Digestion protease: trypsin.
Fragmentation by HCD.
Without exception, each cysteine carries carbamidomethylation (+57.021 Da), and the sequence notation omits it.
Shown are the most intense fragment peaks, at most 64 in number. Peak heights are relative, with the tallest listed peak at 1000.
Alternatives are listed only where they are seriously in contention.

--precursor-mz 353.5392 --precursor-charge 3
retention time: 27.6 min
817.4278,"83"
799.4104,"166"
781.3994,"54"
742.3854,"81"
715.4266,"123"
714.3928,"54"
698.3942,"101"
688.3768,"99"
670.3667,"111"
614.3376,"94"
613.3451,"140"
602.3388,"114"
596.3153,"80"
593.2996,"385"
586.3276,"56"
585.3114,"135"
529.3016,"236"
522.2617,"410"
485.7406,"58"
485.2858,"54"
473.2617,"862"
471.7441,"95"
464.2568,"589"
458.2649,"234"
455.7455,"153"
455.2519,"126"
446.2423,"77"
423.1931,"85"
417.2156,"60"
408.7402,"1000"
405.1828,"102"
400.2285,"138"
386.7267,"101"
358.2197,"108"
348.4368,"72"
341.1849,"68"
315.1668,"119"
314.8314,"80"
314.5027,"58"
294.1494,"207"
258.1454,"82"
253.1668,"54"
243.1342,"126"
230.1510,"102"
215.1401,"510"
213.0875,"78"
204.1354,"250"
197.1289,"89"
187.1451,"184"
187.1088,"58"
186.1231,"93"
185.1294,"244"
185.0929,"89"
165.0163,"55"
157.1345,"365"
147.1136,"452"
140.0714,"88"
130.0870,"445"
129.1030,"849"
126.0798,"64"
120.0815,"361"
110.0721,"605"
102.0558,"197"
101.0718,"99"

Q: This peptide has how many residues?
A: The peptide has 9 residues.

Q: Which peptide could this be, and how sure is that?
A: LETLRNQGK
Match confidence: firm, 99%

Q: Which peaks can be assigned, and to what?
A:
101.0718  immonium Q
102.0558  immonium E
129.1030  y1-H2O
130.0870  y1-NH3
147.1136  y1
186.1231  y2-H2O
187.1088  y2-NH3
204.1354  y2
215.1401  a2
243.1342  b2
315.1668  y3-NH3
358.2197  y6++
400.2285  y7-NH3++
408.7402  y7++
446.2423  y4
464.2568  y8-H2O++
473.2617  y8++
485.2858  internal-TLRN
585.3114  y5-NH3
602.3388  y5
698.3942  y6-NH3
715.4266  y6